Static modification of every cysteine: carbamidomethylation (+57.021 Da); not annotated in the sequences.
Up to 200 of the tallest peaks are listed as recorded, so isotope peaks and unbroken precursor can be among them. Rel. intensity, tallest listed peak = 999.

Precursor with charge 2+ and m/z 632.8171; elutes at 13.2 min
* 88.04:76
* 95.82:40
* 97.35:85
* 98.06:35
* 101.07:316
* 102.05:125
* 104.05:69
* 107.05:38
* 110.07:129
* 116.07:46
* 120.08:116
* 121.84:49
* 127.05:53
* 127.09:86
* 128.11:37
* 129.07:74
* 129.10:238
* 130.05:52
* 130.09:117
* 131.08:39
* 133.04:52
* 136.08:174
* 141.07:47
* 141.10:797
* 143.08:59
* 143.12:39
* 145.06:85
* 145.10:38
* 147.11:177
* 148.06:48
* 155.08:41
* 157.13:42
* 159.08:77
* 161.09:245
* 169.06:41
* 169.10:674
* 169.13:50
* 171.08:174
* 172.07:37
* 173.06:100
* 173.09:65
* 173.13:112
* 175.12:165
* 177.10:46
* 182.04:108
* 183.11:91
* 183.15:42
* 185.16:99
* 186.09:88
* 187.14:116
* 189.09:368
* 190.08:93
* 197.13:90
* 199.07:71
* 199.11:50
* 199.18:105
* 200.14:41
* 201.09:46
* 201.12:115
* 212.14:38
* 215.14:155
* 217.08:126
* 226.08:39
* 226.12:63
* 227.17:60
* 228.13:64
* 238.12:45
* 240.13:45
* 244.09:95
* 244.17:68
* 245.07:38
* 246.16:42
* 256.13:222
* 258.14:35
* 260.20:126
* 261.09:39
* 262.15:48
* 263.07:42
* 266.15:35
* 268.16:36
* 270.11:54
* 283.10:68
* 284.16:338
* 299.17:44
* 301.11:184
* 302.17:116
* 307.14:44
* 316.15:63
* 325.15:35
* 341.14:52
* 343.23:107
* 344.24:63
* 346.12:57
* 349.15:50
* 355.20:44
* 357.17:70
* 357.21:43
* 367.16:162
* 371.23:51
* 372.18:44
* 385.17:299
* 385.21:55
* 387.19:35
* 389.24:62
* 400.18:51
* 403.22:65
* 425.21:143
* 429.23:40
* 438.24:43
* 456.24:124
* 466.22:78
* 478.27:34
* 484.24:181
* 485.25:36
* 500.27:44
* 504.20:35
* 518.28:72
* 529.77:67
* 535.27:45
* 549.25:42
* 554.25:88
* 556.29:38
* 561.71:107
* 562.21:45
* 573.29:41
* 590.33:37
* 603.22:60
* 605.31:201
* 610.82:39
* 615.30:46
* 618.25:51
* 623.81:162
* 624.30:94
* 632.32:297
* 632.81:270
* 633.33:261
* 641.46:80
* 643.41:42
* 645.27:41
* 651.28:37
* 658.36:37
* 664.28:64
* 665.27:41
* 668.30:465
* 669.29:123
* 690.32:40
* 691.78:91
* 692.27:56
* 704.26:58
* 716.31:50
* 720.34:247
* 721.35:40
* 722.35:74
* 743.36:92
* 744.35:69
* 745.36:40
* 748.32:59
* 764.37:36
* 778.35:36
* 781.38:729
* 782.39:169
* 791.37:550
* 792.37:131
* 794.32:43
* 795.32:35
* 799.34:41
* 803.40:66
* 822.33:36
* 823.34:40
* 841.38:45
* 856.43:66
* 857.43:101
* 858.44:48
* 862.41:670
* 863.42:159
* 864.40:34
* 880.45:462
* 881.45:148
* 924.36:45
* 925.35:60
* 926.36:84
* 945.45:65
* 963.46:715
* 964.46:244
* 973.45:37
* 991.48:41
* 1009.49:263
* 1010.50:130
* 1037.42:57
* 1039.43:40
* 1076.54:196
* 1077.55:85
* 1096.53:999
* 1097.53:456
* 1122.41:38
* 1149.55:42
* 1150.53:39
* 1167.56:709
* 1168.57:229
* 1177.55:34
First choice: TSLTAADSEELK - 99%
Mods: none
Molecular formula: C52H89N13O23
Precursor mass error: +0.2 ppm
Matched intensity: 27%
Bond coverage: 10 of 11
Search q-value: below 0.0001
Precursor neutral mass: 1263.620 Da
Order taken from the database: T1-S2
Explained peaks:
y9 963.46
y8 862.41
y7 791.37
b2 189.09
b3-18 284.16
y6 720.34
a2 161.09
y9 13C 964.46
y1-18 129.10
y5 605.31
y10 1076.54
y1 147.11
b2-18 171.08
parent-18^2+ 623.81
y8 13C 863.42
y7 13C 792.37
y2 260.20
imm. E 102.05
b5-18 456.24
y1-17 130.09
b3 302.17
parent-18^2+ 13C 624.30
y10 13C 1077.55
imm. D 88.04
y4 518.28
y10-18^2+ 529.77
y9-18 945.45
b4 403.22
y3 389.24
internal SEE 346.12
b4-18 385.21
y3-18 371.23
y4-18 500.27
internal LTAA 357.21
y11-18^2+ 573.29
y6 13C 721.35
y7-18^2+ 387.19

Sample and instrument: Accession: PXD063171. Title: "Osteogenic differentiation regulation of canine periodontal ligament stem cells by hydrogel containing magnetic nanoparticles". Biological source: Canis lupus lupus. Proteolysis: trypsin. The data come from Q Exactive.